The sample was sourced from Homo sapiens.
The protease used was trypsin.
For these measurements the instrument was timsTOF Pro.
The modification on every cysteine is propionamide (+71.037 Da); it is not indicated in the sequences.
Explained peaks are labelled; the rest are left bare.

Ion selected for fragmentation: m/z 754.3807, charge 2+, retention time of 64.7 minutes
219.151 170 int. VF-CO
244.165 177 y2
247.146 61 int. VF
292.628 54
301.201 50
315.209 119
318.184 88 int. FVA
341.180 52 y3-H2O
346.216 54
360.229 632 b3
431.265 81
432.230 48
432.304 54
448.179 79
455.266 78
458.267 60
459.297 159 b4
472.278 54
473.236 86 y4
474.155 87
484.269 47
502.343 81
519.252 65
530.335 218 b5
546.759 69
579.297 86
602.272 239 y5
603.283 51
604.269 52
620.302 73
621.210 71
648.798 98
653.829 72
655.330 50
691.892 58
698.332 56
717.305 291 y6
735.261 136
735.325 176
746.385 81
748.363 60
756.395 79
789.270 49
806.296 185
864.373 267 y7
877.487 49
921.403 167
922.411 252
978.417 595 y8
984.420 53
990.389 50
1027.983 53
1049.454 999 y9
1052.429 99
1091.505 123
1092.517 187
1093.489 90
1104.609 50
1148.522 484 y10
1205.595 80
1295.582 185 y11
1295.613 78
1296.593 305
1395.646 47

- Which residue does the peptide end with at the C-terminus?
  K, lysine.

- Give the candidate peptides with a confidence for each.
  LVFVANFDENDPK (99%)

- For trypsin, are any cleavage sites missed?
  None.

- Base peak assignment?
  At m/z 1049.454 the ion is y9, which denotes the last 9 residues (ANFDENDPK), charge 1+.

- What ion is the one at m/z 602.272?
  m/z 602.272, ion y5, the last 5 residues (ENDPK), charge 1+.